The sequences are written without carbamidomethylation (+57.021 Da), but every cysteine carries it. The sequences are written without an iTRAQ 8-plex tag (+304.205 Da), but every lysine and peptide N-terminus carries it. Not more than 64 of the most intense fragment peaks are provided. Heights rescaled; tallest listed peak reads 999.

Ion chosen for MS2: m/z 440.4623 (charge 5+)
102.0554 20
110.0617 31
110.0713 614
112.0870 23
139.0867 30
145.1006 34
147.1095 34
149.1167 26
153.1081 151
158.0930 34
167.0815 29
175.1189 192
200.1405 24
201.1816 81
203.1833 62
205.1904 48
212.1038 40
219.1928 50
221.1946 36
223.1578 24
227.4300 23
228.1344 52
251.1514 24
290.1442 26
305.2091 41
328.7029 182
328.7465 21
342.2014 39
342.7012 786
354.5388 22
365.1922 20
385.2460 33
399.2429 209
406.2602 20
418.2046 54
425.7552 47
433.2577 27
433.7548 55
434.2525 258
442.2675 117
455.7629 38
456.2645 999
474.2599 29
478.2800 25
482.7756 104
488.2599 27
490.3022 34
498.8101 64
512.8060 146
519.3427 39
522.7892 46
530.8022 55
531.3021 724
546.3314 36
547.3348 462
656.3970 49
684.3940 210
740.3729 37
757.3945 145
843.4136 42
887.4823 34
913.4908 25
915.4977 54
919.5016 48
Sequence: ELHINLIPNKQDR (prob. 0.99)
Modifications: only the fixed ones
Elemental formula: C83[13C]14H164N28[15N]2O27
Monoisotopic mass: 2197.2793 Da
Precursor error: -1.9 ppm
Explained intensity: 75%
Cleavages seen: 12 of 12
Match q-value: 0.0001
Measured neutral mass: 2197.275 Da
Peak labels:
| m/z | ion |
|---|---|
| 102.0554 | imm(E) |
| 110.0713 | imm(H) |
| 112.0870 | imm(R-17) |
| 158.0930 | y1-17 |
| 175.1189 | y1 |
| 200.1405 | int. IN-28 |
| 212.1038 | int. PN |
| 228.1344 | int. IN |
| 251.1514 | int. LH |
| 290.1442 | y2 |
| 305.2091 | tag ion |
| 342.7012 | b3(2+) |
| 354.5388 | y6(3+) |
| 365.1922 | int. HIN |
| 399.2429 | b4(2+) |
| 406.2602 | a1 |
| 418.2046 | y3 |
| 425.7552 | y4(2+) |
| 434.2525 | b1 |
| 456.2645 | b5(2+) |
| 474.2599 | y5-17(2+) |
| 482.7756 | y5(2+) |
| 512.8060 | b6(2+) |
| 519.3427 | a2 |
| 522.7892 | y6-17(2+) |
| 531.3021 | y6(2+) |
| 547.3348 | b2 |
| 656.3970 | a3 |
| 684.3940 | b3 |
| 887.4823 | int. PNKQD |

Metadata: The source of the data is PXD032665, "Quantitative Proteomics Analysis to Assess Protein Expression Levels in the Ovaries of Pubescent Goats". The specimen is from Capra hircus. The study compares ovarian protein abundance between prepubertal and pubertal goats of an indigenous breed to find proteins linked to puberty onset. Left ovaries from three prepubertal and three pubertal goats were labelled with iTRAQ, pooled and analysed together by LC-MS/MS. Sample conditions: strain: Anhui white goat; material: ovary; itraq mix: prepubertal and pubertal ovaries. Enzyme: trypsin. The mass spectrometer used for acquisition was Q Exactive HF.